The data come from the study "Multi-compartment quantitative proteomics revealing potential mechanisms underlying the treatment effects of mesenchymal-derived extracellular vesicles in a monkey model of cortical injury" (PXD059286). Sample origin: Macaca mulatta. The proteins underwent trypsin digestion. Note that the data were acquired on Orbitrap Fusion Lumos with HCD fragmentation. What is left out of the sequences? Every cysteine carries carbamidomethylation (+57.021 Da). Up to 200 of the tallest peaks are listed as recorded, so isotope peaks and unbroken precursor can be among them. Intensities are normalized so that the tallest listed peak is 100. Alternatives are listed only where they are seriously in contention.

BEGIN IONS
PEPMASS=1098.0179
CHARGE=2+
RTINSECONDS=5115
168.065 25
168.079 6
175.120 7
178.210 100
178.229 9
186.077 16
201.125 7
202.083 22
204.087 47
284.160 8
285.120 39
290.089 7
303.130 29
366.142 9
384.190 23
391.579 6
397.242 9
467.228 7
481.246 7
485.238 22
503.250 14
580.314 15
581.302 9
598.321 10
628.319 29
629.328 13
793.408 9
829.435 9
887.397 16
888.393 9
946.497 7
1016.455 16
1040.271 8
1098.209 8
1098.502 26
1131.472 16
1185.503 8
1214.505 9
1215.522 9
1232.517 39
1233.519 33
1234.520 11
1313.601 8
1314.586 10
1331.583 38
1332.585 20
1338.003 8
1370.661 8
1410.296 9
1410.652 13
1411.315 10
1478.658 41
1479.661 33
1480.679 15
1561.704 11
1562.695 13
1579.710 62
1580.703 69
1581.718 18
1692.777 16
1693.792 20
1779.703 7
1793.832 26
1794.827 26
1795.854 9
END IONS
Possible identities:
- SNTVTITFVTDESGDHTGWK - very high, 99%
Elemental formula: C95H143N25O35 | Theoretical neutral mass: 2194.0178 Da | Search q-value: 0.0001 | Measured neutral mass: 2194.021 Da | Order not fixed by the main ion series: S1-N2, S13-D15, H16-K20
Interpreted peaks: 628.319 -> y5+; 887.397 -> y8+; 1016.455 -> y9+; 1131.472 -> y10+; 1232.517 -> y11+; 1331.583 -> y12+; 1478.658 -> y13+; 1579.710 -> y14+; 1692.777 -> y15+; 1793.832 -> y16+; 202.083 -> b2+; 303.130 -> b3+; 503.250 -> b5+; 1214.505 -> y11-H2O+; 1313.601 -> y12-H2O+; 1314.586 -> y12-NH3+; 1561.704 -> y14-H2O+; 1562.695 -> y14-NH3+; 285.120 -> b3-H2O+; 384.190 -> b4-H2O+; 485.238 -> b5-H2O+; 598.321 -> b6-H2O+; 946.497 -> b9-NH3+; 201.125 -> TV internal; 629.328 -> y5+ M+1; 888.393 -> y8+ M+1; 1233.519 -> y11+ M+1; 1234.520 -> y11+ M+2; 1332.585 -> y12+ M+1; 1479.661 -> y13+ M+1; 1580.703 -> y14+ M+1; 1581.718 -> y14+ M+2; 1693.792 -> y15+ M+1; 1794.827 -> y16+ M+1